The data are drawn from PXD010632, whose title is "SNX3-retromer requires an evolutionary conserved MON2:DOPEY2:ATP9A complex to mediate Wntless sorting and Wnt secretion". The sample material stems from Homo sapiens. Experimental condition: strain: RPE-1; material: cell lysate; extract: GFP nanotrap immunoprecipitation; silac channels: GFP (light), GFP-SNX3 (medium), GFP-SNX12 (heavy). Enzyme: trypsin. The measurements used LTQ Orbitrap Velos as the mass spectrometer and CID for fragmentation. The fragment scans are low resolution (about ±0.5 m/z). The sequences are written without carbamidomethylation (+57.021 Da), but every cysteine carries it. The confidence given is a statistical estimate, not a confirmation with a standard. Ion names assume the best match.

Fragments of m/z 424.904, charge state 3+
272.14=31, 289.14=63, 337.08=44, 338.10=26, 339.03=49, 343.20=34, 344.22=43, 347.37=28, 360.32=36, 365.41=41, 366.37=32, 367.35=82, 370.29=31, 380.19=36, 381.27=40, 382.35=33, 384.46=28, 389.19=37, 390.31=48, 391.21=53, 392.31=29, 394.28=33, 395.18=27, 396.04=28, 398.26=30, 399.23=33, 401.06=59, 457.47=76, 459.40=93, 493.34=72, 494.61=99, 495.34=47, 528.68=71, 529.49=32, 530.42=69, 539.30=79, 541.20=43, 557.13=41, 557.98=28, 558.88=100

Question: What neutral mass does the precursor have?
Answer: 1271.690 Da. Working: subtract the proton mass 1.00728 from the m/z, then multiply by 3.

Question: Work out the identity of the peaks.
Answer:
mz,ion
365.41,y6(2+)
401.06,y7(2+) +A
457.47,y8(2+) +L
557.13,y11(2+) +GAA
289.14,b3 +CGA

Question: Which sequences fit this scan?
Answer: CGAALAGHQLIR[Label:13C(6)]
Est. probability: 0.99
Runners-up: none in contention

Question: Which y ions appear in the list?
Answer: y6, y7, y8 and y11.

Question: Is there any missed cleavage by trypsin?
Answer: Count: 0.

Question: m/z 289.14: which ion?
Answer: What appears at m/z 289.14 is b3, namely the first 3 residues (CGA), charge 1+.

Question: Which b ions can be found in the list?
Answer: b3.